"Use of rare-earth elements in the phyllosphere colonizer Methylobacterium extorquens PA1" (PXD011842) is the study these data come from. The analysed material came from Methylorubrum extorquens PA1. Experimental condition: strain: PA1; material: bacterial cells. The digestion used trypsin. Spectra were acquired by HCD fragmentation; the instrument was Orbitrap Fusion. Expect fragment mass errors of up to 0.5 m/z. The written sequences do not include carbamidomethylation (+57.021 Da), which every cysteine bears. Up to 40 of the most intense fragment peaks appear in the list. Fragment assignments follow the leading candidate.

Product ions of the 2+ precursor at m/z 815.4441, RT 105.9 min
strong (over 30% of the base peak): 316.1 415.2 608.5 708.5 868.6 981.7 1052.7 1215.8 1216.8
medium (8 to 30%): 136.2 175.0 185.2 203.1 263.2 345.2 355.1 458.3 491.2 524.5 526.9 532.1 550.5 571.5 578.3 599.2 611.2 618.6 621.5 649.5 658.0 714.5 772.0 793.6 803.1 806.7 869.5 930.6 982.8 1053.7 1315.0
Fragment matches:
m/z 136.2: immonium Y
m/z 175.0: y1 or a2
m/z 185.2: b2-H2O
m/z 203.1: b2
m/z 316.1: b3
m/z 345.2: y3
m/z 415.2: b4
m/z 458.3: y4
m/z 526.9: y9^2
m/z 550.5: a5
m/z 571.5: y5
m/z 578.3: b5
m/z 608.5: y10^2
m/z 621.5: a6
m/z 649.5: b6
m/z 658.0: y11^2
m/z 708.5: y6
m/z 714.5: y12^2
m/z 772.0: y13^2
m/z 806.7: precursor-H2O^2
m/z 868.6: y7
m/z 869.5: y7+i
m/z 981.7: y8
m/z 982.8: y8+i
m/z 1052.7: y9
m/z 1053.7: y9+i
m/z 1215.8: y10
m/z 1216.8: y10+i
m/z 1315.0: y11
Match: SDLVYAICHLLGLR [0.99]
Bonds covered: 11 of 13; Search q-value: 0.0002; Source protein: Methylenetetrahydrofolate reductase (Mchl_1881, B7KV73); Protein positions: 281-294; Organism: Methylorubrum extorquens; Neutral mass: 1628.874 Da; Order taken from the database: G12-R14